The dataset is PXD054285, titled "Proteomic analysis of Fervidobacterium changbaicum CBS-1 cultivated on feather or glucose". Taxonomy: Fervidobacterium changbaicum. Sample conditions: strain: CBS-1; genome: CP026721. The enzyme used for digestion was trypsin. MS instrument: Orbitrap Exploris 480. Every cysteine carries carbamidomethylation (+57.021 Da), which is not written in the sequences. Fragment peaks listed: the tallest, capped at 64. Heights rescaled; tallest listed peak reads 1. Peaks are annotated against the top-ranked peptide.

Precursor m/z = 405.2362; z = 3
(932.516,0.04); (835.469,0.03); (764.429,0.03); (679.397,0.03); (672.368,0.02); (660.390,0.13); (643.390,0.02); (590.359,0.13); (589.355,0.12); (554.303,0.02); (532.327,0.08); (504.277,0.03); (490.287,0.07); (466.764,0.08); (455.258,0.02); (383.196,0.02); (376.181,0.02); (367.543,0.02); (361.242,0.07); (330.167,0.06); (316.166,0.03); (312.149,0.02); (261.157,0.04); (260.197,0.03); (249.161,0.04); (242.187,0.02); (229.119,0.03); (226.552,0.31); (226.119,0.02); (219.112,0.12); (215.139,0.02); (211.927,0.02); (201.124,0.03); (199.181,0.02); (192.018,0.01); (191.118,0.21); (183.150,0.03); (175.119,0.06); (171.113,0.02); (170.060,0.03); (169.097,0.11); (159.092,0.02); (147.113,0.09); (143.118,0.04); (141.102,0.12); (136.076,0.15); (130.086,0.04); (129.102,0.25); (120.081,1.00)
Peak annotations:
m/z 120.081: immonium F
m/z 129.102: y1-H2O+
m/z 130.086: y1-NH3+
m/z 147.113: y1+
m/z 183.150: a2+
m/z 261.157: y2+
m/z 316.166: int(PAF)
m/z 367.543: y10+++
m/z 376.181: y3+
m/z 466.764: y8++
m/z 504.277: y4+
m/z 672.368: int(PAFIKD)
m/z 764.429: y6+
m/z 835.469: y7+
m/z 932.516: y8+
Leading candidate: LPAPAFIKDNK 99%
Mods: none
Calculated monoisotopic mass: 1212.6867 Da
Share of listed intensity explained: 44%
From protein: PAS domain S-box protein (CBS1_07025, A0AAE6CEA5)
Position in protein: 14-24
Organism: Fervidobacterium changbaicum
Order not fixed by the main ion series: P2-A3, F6-I7
Probably mixed in: FAVETLK/2 at m/z 404.23, with b2+ 219.112, y2+ 260.197, y3+ 361.242, y4+ 490.287, y5+ 589.355, y6+ 660.390